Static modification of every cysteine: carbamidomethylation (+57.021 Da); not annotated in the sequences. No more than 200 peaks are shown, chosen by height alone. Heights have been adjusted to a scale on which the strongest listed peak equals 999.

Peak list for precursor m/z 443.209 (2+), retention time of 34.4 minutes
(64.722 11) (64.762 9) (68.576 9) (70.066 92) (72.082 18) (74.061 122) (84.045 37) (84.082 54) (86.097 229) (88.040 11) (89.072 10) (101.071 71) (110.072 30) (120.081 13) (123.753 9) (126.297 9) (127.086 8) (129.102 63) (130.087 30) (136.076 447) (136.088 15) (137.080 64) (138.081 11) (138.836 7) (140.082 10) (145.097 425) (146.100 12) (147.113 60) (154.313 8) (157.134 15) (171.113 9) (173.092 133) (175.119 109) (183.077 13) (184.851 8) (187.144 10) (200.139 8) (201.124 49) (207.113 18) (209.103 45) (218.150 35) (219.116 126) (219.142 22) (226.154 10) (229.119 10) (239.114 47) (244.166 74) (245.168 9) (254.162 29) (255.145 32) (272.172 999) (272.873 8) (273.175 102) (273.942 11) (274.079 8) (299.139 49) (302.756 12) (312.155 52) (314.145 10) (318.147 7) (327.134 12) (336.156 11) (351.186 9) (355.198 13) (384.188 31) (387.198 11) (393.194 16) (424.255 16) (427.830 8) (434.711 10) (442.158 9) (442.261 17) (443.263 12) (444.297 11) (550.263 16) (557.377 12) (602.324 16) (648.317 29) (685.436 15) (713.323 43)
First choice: TAYYDPR
Estimated confidence: 99%
Chemical formula: C40H56N10O13
Calculated monoisotopic mass: 884.4028 Da
Intensity explained: 64%
Source protein: Large ribosomal subunit protein uL15m (mRpL15, Q8T9L3)
Position in protein: 175-181
Protein's organism: Drosophila melanogaster
Stretches of unproven order: T1-A2
Labelled peaks: y(2) 272.172; imm(Y) 136.076; a(2) 145.097; b(2) 173.092; a(1) 74.061; y(1) 175.119; y(2) iso1 273.175; imm(P) 70.066; imm(Y) iso1 137.080; int. YY-CO 299.139; y(5) 713.323; y(2)-NH3 255.145; y(2)-H2O 254.162; y(4) 550.263; int. YY 327.134; a(2) iso1 146.100; imm(D) 88.040; y(3) 387.198; imm(Y) iso2 138.081; b(3) 336.156; int. YYD 442.158; b(3)-H2O 318.147

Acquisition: Taxonomy: Drosophila melanogaster. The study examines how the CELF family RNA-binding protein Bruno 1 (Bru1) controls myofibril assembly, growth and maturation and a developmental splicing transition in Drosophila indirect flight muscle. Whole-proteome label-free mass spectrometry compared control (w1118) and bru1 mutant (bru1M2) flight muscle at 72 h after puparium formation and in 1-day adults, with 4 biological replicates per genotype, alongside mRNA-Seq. Conditions of this sample: material: flight muscle. The sample was digested using trypsin. Setup: Q Exactive HF, HCD.